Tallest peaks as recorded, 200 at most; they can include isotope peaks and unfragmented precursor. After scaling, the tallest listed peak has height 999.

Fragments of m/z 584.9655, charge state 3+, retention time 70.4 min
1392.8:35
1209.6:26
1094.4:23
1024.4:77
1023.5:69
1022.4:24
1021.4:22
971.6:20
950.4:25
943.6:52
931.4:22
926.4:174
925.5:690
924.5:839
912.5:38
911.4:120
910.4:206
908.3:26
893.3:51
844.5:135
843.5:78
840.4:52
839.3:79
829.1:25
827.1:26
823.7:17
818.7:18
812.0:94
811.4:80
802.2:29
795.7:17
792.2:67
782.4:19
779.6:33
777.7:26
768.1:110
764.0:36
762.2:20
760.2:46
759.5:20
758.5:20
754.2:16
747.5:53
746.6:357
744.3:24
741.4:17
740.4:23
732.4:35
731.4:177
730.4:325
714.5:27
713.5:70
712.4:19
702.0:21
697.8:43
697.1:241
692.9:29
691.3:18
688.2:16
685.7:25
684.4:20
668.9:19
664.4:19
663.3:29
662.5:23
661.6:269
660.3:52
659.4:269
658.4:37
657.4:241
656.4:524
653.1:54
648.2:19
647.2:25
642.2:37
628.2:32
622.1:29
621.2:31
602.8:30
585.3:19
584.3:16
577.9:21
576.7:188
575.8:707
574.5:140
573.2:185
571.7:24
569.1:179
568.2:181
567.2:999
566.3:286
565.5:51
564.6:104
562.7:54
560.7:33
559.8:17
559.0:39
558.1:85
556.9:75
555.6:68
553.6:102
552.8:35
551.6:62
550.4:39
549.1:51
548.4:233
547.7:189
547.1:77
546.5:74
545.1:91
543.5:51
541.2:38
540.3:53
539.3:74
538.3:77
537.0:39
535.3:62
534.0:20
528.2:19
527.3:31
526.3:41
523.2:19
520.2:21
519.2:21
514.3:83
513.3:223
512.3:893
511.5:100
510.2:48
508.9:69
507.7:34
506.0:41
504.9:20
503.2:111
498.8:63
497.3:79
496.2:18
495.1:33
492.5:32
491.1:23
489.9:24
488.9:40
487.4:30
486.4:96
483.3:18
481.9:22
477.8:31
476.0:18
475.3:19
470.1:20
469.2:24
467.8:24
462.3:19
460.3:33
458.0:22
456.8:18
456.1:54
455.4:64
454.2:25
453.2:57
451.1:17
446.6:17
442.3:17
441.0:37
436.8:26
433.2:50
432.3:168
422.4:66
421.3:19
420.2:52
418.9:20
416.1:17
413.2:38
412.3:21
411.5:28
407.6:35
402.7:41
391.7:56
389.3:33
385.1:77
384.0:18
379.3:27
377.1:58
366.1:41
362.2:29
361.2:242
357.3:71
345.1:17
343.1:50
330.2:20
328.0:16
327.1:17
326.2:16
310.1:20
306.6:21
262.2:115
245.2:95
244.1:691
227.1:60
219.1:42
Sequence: FASFEAQ(deam)GALANIAVDK [98%]
Mods: deamidation on Q7; Formula: C79H121N19O26; Monoisotopic mass: 1751.8730 Da; Backbone bonds with an ion: 11 of 16; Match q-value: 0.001; Species: Homo sapiens
Labelled peaks:
262.2,y2
361.2,y3
432.3,y4
545.1,y5
659.4,y6
730.4,y7
843.5,y8
971.6,y10
486.4,y10^2+
768.1,y15^2+
219.1,b2
453.2,b4
839.3,b8
910.4,b9
1023.5,b10
512.3,b10^2+
1094.4,b11
547.7,b11^2+
661.6,b13^2+
1392.8,b14
697.1,b14^2+
746.6,b15^2+
244.1,y2-H2O
503.2,b10-H2O^2+
362.2,y3 13C
433.2,y4 13C
660.3,y6 13C
731.4,y7 13C
840.4,b8 13C
911.4,b9 13C

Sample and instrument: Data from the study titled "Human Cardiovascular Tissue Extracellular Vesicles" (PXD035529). Sample details: organism: Homo sapiens; material: carotid artery tissue extracellular vesicles. Protein digestion was performed with trypsin. Fragmentation: CID; instrument: Orbitrap Fusion Lumos. Fragments were measured at unit resolution, so match them within 0.5 m/z.